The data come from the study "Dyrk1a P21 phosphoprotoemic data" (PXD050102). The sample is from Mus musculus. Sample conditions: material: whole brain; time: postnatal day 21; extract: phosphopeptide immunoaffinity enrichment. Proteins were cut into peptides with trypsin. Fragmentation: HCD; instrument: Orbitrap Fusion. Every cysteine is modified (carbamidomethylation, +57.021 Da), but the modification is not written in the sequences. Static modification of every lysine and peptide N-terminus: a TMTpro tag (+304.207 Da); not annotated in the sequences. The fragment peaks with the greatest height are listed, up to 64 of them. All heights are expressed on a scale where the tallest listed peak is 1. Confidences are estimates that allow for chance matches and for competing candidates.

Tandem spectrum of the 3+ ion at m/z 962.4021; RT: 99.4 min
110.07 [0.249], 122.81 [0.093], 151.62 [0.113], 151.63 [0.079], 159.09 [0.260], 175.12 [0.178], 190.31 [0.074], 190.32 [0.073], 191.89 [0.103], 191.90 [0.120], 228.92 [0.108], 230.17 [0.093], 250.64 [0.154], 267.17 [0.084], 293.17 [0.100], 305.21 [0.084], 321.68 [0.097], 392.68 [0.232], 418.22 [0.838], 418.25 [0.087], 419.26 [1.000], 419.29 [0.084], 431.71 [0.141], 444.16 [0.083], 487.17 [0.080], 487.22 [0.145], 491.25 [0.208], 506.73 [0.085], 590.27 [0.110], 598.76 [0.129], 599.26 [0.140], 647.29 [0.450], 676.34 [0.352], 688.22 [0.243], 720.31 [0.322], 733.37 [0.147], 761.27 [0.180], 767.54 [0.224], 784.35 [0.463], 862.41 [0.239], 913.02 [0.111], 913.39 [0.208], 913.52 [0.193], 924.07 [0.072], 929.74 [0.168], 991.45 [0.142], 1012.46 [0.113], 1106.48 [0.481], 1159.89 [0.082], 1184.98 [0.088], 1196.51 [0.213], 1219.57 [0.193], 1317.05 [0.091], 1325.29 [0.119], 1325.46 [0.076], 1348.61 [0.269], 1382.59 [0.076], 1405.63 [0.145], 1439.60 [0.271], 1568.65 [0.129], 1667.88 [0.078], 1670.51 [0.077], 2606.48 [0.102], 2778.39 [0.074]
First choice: NPCGEEDLEGWS[Phospho]DVEHGGDGWR - high
Calculated monoisotopic mass: 2884.1721 Da
Precursor error: +4.3 ppm
Intensity explained: 70%
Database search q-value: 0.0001
Protein match: F-box only protein 2 (Fbxo2, Q80UW2)
Location: 130-151
Taxon: Mus musculus
Stretches of unproven order: P2-C3, W11-D13, G18-D19, G20-W21
Marked peaks:
110.07  immonium H
159.09  immonium W
175.12  y1+
305.21  intact tag
392.68  y7++
418.22  y3+
419.26  b1+
444.16  int(PCGE)
506.73  y9++
590.27  y5+
598.76  y11-H3PO4++
599.26  y11-H3PO4++ isotope
647.29  y6+
676.34  b3+
688.22  int(PCGEED)
720.31  y13-H3PO4++
733.37  b4+
784.35  y7+
862.41  b5+
913.39  y8+
929.74  precursor-H3PO4+++
991.45  b6+
1012.46  y9+
1106.48  b7+
1184.98  y21-H3PO4++
1196.51  y11-H3PO4+
1219.57  b8+
1348.61  b9+
1382.59  y12-H3PO4+
1405.63  b10+
1439.60  y13-H3PO4+
1568.65  y14-H3PO4+